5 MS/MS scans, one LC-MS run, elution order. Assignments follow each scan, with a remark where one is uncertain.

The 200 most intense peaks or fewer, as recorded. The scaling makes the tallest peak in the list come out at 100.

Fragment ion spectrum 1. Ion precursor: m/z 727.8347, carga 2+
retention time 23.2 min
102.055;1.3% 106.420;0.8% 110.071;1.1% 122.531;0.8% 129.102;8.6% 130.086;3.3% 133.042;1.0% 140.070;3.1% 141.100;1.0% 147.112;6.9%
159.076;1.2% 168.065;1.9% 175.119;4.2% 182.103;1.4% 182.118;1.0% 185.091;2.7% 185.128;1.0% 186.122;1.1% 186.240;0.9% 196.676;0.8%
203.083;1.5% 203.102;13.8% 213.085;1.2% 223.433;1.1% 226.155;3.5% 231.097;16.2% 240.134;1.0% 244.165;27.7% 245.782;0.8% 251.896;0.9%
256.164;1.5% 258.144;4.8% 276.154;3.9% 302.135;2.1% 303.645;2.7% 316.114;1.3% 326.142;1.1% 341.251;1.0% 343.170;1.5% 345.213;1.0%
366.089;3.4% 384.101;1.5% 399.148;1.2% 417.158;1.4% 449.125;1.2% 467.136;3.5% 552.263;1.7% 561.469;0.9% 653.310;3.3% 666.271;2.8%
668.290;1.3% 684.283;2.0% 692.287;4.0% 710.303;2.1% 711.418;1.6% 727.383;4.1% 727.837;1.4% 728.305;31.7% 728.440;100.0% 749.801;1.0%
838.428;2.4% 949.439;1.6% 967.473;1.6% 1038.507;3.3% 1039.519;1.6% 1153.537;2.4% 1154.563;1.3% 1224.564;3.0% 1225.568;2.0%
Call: TEADAEK(+57.02)TFEEK, probability 75%
Identified fragments:
b2	231.097
a2	203.102
y1-18	129.102
y1	147.112
y2-18	258.144
y2	276.154
y5	653.310
y1-17	130.086
y8	1038.507
y10	1224.564
y6	838.428
y9	1153.537
b3	302.135
y10 isotope	1225.568
y4	552.263
y7	967.473
y8 isotope	1039.519
parent^2+	727.837
b4	417.158
int EAD	316.114
immonium E	102.055
b2-18	213.085
b4-18	399.148

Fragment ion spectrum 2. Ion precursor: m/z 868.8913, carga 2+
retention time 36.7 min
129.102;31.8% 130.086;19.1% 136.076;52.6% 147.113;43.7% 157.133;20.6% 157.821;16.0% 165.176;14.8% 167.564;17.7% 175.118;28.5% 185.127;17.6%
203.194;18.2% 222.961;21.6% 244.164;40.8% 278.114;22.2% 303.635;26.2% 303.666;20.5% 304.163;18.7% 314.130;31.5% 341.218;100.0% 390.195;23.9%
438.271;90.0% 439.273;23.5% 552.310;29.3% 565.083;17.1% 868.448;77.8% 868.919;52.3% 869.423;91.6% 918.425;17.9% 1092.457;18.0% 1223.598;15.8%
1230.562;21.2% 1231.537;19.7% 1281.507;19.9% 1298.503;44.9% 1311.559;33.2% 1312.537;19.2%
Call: YNQTHYDFDNPPPK isolated at M+1, probability 90%
PTMs: none | Calculated monoisotopic mass: 1734.7638 Da | Source protein: Splicing factor Cactin (CACTIN, Q8WUQ7) | Protein's organism: Homo sapiens
Identified fragments:
y3	341.218
y4	438.271
immonium Y	136.076
b10	1298.503
y1	147.113
y2	244.164
y1-18	129.102
y5	552.310
y4 isotope	439.273
b2	278.114
y1-17	130.086

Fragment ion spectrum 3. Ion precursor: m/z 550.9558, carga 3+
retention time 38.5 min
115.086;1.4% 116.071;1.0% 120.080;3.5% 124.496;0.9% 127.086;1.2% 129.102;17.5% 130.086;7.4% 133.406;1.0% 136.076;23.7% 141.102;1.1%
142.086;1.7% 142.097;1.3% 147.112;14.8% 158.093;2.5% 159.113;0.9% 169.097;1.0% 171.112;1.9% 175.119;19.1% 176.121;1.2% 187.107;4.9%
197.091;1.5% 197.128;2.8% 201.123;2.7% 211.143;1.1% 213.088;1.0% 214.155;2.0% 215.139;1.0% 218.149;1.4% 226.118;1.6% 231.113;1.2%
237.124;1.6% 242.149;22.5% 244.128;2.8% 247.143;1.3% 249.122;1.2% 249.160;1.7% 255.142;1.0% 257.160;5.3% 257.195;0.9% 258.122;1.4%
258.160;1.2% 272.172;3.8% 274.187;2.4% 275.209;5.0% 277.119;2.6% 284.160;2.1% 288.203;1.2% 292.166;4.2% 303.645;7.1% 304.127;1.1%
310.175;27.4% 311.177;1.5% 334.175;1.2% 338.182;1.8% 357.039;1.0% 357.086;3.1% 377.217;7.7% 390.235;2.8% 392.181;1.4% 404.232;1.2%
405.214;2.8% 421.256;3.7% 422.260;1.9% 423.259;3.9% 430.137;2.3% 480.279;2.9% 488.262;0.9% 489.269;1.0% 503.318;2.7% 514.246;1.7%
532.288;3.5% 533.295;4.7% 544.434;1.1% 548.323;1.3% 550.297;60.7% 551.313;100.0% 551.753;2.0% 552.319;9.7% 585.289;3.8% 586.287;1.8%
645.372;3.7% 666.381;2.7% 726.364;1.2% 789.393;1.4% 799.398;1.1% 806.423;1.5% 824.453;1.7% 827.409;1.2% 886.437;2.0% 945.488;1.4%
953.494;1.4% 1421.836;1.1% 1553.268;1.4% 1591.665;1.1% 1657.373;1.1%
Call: TPK(+58.01)EAIEGTYIDKK, probability 70%
Identified fragments:
immonium Y	136.076
y1-18	129.102
y1	147.112
y1-17	130.086
y2	275.209
y3-17^2+	187.107
b5	585.289
y3	390.235
y5	666.381
y4	503.318
a2	171.112
b5 isotope	586.287
y7	824.453
b4	514.246
int YID	392.181
y8	953.494
b7	827.409
int PK(+58.01)EAIE	726.364
y2-18	257.195

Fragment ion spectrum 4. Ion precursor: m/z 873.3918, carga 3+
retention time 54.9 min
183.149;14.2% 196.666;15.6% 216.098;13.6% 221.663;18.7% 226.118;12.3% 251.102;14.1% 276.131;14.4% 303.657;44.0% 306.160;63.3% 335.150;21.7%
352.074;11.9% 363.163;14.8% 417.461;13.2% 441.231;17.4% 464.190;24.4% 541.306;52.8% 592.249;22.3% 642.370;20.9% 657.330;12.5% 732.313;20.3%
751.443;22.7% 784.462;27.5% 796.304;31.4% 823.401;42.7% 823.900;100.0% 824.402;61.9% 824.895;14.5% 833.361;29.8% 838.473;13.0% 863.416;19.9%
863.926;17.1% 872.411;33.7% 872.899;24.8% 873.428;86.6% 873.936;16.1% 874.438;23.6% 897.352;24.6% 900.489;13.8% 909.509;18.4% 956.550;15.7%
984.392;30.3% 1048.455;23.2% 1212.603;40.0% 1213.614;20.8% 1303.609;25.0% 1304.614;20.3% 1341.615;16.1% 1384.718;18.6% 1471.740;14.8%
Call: VRDGLPLSASTDYEQSTGM(+15.99)QEC(+57.02)R isolated at M+2, probability 95%
PTMs: oxidation on M19 and carbamidomethylation on C22 | Calculated monoisotopic mass: 2615.1592 Da | Source protein: Vesicle-trafficking protein SEC22a (SEC22A, Q96IW7) | Protein's organism: Homo sapiens
Identified fragments:
b5	541.306
y6	796.304
y8	984.392
y7	897.352
y3	464.190
b7	751.443
y4	592.249
y2	335.150
b9	909.509
b8	838.473

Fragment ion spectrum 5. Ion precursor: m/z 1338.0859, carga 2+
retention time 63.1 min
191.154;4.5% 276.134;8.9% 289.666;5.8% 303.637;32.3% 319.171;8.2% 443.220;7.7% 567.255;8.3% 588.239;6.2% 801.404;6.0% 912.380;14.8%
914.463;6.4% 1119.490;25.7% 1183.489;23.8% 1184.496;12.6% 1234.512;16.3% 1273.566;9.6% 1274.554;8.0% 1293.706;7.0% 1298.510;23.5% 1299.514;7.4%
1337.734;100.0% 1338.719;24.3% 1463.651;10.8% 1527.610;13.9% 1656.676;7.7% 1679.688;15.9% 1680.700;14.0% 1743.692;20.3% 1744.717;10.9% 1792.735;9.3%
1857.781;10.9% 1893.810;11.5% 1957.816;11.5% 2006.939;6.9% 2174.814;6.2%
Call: FQGASNLTLSETQN(+0.98)GDVSEETM(+15.99)GSR, probability 90%
PTMs: deamidation on N14 and oxidation on M22 | Calculated monoisotopic mass: 2674.1664 Da | Source protein: ATP-dependent RNA helicase DDX18 (DDX18, Q9NVP1) | Protein's organism: Homo sapiens
Identified fragments:
y11-64	1119.490
y11	1183.489
y12	1298.510
y16	1743.692
y12-64	1234.512
y16-64	1679.688
y8	912.380
y16-64 isotope	1680.700
y14	1527.610
y11 isotope	1184.496
y18	1957.816
b2	276.134
y5	567.255
y3	319.171
y15	1656.676
y12 isotope	1299.514
b9-18	914.463
b6-17	588.239

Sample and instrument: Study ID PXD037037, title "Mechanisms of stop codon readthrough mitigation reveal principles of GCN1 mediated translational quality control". Species listed for the study: Caenorhabditis elegans and Homo sapiens. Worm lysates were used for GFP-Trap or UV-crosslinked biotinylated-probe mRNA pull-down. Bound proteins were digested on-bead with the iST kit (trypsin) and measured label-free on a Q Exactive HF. Digestion enzyme: trypsin. For these measurements the instrument was Q Exactive HF and fragmentation was done by HCD.